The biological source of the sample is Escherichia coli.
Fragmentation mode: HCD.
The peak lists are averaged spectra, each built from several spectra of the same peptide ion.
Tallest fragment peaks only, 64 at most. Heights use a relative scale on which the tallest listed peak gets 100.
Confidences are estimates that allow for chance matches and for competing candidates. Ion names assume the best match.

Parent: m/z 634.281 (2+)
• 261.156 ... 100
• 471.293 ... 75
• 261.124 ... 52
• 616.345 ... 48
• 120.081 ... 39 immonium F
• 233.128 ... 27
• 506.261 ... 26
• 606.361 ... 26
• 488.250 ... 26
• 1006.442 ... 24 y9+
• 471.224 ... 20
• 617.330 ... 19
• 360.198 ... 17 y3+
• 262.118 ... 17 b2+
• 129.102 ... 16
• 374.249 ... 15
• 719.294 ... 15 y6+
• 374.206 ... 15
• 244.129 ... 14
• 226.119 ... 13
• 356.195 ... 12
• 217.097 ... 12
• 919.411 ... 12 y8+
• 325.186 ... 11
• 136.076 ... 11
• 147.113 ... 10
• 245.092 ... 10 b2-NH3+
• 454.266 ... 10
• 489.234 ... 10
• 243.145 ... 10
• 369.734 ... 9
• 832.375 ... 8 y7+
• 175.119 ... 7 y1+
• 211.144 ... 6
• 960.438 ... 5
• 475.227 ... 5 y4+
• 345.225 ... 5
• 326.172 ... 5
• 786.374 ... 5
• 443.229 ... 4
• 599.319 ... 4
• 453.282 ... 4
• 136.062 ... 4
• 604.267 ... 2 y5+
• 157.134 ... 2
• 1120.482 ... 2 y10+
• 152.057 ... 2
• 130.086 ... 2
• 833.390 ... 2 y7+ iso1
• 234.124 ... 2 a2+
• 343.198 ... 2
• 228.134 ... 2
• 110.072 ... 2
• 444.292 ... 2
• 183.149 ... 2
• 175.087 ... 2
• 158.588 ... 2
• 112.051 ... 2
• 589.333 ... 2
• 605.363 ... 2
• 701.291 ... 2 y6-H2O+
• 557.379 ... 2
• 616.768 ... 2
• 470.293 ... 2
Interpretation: FNSSLS[+27.9949]EDGQR (prob. 0.99)
Modifications: formylation on S6 | Calculated mass: 1266.5477 Da | Matched intensity: 20% | Cleavages seen: 9 of 10 | Residues whose order the peaks leave open: G9-Q10